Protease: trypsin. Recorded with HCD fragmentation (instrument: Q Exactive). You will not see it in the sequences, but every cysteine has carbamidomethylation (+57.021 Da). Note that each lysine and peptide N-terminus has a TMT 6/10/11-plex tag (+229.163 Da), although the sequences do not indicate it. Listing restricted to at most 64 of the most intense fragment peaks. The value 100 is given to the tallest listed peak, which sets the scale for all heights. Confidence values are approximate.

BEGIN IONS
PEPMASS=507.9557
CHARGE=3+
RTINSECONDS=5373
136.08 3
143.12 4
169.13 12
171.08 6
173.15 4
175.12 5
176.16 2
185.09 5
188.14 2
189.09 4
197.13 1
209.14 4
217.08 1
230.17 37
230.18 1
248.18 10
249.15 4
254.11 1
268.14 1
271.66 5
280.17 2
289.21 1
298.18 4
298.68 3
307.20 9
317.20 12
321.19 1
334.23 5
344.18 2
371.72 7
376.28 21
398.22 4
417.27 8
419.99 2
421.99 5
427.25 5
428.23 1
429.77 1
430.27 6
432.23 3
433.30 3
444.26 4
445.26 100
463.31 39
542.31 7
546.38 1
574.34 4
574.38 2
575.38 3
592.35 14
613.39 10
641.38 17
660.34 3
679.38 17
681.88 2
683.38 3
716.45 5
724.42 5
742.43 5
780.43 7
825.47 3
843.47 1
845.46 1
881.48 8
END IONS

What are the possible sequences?
SQPVTTSESK
Confidence in the match: almost certain, 99%

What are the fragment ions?
b2 at 445.26, y2 at 463.31, intact tag at 230.17, y1 at 376.28, y4 at 679.38, b4 at 641.38, y3 at 592.35, int. PV-CO at 169.13, b1 at 317.20, a4 at 613.39, a2 at 417.27, y6 at 881.48, y5 at 780.43, b3 at 542.31, int. TS-H2O at 171.08, b2-H2O at 427.25, b5-H2O at 724.42, b5 at 742.43, y3-H2O at 574.34, int. TS at 189.09, int. PVT at 298.18, b6-H2O at 825.47, int. PVT-H2O at 280.17, int. PV at 197.13, a1 at 289.21, int. SE at 217.08, b2-NH3 at 428.23, b6 at 843.47

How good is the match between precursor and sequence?
We calculate m/z 507.9557, so the error is +0.1 ppm.

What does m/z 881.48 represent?
m/z 881.48 is identified as y6, representing the last 6 residues (TTSESK), charge 1+.

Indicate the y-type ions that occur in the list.
y1, y2, y3, y4, y5 and y6.

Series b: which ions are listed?
b1, b2, b3, b4, b5 and b6.